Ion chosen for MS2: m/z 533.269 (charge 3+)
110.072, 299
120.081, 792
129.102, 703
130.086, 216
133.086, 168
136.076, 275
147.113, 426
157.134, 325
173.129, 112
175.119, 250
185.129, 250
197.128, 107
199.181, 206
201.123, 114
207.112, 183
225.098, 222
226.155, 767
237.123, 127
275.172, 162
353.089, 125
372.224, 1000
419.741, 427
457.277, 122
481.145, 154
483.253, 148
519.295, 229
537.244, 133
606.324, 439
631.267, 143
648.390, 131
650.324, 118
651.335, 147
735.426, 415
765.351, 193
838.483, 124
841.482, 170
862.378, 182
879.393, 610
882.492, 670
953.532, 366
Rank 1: NGIHDLDNISFPKQ 0.99
PTMs: none
Elemental formula: C70H108N20O23
Theoretical neutral mass: 1596.7896 Da
Intensity explained: 34%
Bonds covered: 8 of 13
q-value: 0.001
Protein match: Proteasome subunit beta type-2 (PSMB2, P49721)
Taxon: Homo sapiens
Measured neutral mass: 1596.785 Da
Residues whose order the peaks leave open: N1-D5, K13-Q14
Peak identities: 110.072 immonium H; 120.081 immonium F; 275.172 y2; 372.224 y3; 519.295 y4; 537.244 b5; 606.324 y5; 650.324 b6; 765.351 b7; 879.393 b8

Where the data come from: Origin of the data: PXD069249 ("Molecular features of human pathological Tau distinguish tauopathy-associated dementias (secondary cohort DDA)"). Sample organism: Homo sapiens. Sample details: material: brain tissue, Brodmann area 39; extract: sarkosyl-insoluble fraction; clinical group: progressive supranuclear palsy. The protein sample was treated with trypsin for digestion. Instrument: Q Exactive HF (fragmentation by HCD).